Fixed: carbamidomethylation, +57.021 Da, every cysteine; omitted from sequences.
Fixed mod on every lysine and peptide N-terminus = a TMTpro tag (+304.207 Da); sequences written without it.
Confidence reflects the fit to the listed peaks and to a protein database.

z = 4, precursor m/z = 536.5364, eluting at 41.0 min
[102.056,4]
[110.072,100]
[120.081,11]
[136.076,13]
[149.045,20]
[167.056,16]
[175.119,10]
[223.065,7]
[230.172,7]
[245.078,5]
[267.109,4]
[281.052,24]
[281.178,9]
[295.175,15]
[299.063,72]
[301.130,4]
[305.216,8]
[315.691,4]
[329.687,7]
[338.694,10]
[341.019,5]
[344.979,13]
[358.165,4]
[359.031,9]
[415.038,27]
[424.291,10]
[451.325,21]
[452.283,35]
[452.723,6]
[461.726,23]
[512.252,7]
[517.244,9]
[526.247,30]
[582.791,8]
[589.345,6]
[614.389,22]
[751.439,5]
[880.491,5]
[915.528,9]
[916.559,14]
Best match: FHSMDELVEHYK (very high)
Molecular formula: C85[13C]14H149N19[15N]4O27S; Matched intensity: 59%; Bond coverage: 10 of 11; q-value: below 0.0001; Source protein: Cytoplasmic protein NCK2 (Nck2, O55033); Organism: Mus musculus; Order not shown by the fragments: M4-D5
Assigned peaks: 110.072: imm(H) | 452.283: b1 | 526.247: b6^2 | 461.726: b5^2 | 614.389: y2 | 451.325: y1 | 295.175: b2^2 | 136.076: imm(Y) | 120.081: imm(F) | 424.291: a1 | 338.694: b3^2 | 517.244: b6-H2O^2 | 305.216: tag ion | 582.791: b7^2 | 329.687: b3-H2O^2 | 589.345: b2 | 452.723: b5-H2O^2 | 245.078: internal DE | 880.491: y4 | 751.439: y3 | 102.056: imm(E) | 267.109: internal EH | 301.130: internal HY | 358.165: internal DEL

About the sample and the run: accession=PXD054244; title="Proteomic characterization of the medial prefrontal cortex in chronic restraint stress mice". Species sampled: Mus musculus. Conditions of this sample: material: medial prefrontal cortex. Digestion protease: trypsin. Which instrument? Orbitrap Fusion Lumos.